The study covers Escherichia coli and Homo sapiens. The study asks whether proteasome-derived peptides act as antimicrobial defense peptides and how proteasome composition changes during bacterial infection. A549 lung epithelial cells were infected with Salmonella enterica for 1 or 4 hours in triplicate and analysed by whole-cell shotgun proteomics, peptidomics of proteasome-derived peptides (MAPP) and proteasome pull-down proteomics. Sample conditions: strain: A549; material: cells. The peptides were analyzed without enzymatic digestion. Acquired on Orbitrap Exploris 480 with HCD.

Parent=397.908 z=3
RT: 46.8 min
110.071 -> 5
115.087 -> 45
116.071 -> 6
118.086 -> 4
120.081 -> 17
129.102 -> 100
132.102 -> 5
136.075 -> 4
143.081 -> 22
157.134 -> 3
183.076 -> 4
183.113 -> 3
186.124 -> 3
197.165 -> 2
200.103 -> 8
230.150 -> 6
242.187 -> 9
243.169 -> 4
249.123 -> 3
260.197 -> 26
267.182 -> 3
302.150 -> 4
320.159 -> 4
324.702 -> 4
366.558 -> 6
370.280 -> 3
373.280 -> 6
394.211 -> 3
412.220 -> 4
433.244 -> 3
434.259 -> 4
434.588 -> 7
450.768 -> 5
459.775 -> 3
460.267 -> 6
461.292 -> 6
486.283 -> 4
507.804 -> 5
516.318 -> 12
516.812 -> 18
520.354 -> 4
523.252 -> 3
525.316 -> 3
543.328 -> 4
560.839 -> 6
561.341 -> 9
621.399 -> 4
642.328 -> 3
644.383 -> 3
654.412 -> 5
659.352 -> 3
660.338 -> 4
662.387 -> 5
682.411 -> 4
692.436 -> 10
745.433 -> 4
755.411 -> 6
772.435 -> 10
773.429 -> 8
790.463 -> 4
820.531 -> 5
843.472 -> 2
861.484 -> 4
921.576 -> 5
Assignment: AAQTKATFLKL [secure, 99%]
Modifications: none | Chemical formula: C55H94N14O15 | Calculated monoisotopic mass: 1190.7023 Da | Explained intensity: 43% | Bonds covered: 10 of 10 | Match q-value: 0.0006 | Measured neutral mass: 1190.702 Da
Identified fragments:
110.071 -> 5 <n/a>
115.087 -> 45 <a2>
116.071 -> 6 <n/a>
118.086 -> 4 <n/a>
120.081 -> 17 <Imm-F>
129.102 -> 100 <n/a>
132.102 -> 5 <y1>
136.075 -> 4 <n/a>
143.081 -> 22 <b2>
157.134 -> 3 <n/a>
183.076 -> 4 <n/a>
183.113 -> 3 <n/a>
186.124 -> 3 <n/a>
197.165 -> 2 <n/a>
200.103 -> 8 <n/a>
230.150 -> 6 <n/a>
242.187 -> 9 <y2-18>
243.169 -> 4 <y2-17>
249.123 -> 3 <n/a>
260.197 -> 26 <y2>
267.182 -> 3 <n/a>
302.150 -> 4 <int ATF-18>
320.159 -> 4 <int ATF>
324.702 -> 4 <n/a>
366.558 -> 6 <n/a>
370.280 -> 3 <n/a>
373.280 -> 6 <y3>
394.211 -> 3 <n/a>
412.220 -> 4 <n/a>
433.244 -> 3 <int ATFL>
434.259 -> 4 <n/a>
434.588 -> 7 <n/a>
450.768 -> 5 <n/a>
459.775 -> 3 <n/a>
460.267 -> 6 <n/a>
461.292 -> 6 <y8^2>
486.283 -> 4 <n/a>
507.804 -> 5 <n/a>
516.318 -> 12 <y9-18^2>
516.812 -> 18 <y9-17^2>
520.354 -> 4 <y4>
523.252 -> 3 <n/a>
525.316 -> 3 <y9^2>
543.328 -> 4 <n/a>
560.839 -> 6 <y10^2>
561.341 -> 9 <n/a>
621.399 -> 4 <y5>
642.328 -> 3 <n/a>
644.383 -> 3 <n/a>
654.412 -> 5 <n/a>
659.352 -> 3 <n/a>
660.338 -> 4 <n/a>
662.387 -> 5 <n/a>
682.411 -> 4 <n/a>
692.436 -> 10 <y6>
745.433 -> 4 <n/a>
755.411 -> 6 <n/a>
772.435 -> 10 <n/a>
773.429 -> 8 <n/a>
790.463 -> 4 <n/a>
820.531 -> 5 <y7>
843.472 -> 2 <n/a>
861.484 -> 4 <n/a>
921.576 -> 5 <y8>